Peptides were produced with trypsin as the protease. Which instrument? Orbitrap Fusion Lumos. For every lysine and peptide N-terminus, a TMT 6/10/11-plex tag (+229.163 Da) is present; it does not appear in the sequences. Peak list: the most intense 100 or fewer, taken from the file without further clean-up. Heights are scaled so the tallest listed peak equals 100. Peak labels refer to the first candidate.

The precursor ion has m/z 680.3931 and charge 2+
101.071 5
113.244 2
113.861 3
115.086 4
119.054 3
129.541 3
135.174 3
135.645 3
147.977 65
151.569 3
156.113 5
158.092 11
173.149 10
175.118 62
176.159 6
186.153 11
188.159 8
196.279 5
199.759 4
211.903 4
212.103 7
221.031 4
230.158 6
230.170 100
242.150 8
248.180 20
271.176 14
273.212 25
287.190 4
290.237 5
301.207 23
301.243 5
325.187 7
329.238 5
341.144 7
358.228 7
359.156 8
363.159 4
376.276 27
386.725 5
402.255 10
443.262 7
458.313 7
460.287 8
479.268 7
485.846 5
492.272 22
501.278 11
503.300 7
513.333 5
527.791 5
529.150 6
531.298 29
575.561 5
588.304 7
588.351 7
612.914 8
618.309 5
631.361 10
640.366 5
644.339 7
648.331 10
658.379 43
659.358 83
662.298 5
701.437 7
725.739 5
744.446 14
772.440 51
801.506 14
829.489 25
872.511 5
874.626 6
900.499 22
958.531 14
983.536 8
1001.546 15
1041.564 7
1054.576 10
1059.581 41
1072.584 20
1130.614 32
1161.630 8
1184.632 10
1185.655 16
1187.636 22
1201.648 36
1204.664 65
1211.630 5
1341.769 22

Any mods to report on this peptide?
No, there is none to report.

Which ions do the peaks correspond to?
y(1) 175.118, y(4) 460.287, y(5) 588.351, y(6) 701.437, y(7) 829.489, y(8) 958.531, y(9) 1059.581, b(1) 301.207, b(2) 402.255, b(3) 531.298, b(4) 659.358, b(5) 772.440, b(6) 900.499, b(7) 1001.546, b(8) 1072.584, y(1)-NH3 158.092, y(2)-NH3 271.176, y(4)-NH3 443.262, y(9)-H2O 1041.564, b(7)-H2O 983.536, b(8)-H2O 1054.576, a(1) 273.212, a(3) 503.300, a(4) 631.361, a(5) 744.446, int. TEQ-H2O 341.144, int. TEQ 359.156, Imm-Q 101.071, cleaved tag 230.170

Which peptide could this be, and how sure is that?
ATEQLQTALR (prob. 99%)

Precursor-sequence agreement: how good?
By calculation the m/z is 680.3933, which means an error of -0.3 ppm.

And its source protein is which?
Importin 4 (A0A8C0NB17), residues 24 to 33 (other genes whose proteins hold it: 2).

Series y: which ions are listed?
y1, y4, y5, y6, y7, y8 and y9.